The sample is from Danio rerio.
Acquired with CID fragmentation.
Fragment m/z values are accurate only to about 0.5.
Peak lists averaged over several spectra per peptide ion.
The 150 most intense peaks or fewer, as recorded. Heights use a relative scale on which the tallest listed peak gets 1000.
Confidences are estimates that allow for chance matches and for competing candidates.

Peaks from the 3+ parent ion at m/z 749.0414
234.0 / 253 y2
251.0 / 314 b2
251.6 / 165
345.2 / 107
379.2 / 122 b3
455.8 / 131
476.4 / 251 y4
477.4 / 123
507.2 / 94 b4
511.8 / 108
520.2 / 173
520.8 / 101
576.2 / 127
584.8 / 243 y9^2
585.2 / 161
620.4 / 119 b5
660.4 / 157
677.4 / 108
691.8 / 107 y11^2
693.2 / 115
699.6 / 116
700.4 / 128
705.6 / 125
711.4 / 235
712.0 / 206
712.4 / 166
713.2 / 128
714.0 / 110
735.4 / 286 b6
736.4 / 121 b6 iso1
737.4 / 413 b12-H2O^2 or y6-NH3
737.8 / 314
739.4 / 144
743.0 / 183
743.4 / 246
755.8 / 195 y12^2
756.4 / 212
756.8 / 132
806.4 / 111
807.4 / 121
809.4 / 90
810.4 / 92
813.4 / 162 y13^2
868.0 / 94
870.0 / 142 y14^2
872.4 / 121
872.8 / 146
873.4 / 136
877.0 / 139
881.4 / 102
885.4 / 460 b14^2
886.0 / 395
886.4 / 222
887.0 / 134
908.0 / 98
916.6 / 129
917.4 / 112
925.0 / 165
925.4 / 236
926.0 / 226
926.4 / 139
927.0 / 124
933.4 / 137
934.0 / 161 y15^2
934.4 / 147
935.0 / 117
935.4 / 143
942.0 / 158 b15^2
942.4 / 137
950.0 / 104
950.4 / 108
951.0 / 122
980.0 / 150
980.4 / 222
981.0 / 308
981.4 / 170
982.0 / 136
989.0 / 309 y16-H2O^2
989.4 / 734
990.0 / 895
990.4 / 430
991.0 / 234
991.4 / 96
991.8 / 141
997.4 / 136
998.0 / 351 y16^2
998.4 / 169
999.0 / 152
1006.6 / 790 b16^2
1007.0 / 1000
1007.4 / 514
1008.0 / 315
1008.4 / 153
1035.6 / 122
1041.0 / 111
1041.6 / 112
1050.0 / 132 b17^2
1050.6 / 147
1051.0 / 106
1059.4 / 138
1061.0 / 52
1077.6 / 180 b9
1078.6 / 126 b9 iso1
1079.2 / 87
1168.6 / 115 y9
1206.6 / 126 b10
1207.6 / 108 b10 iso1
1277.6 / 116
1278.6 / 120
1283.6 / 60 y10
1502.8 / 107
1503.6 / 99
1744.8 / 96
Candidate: LHQQIDKVDEERYDLESK
Posterior probability: 99%
Molecular formula: C96H153N27O35
Calculated mass: 2244.1022 Da
Backbone bonds with an ion: 13 of 17
Order not fixed by the main ion series: L1-H2, E11-D14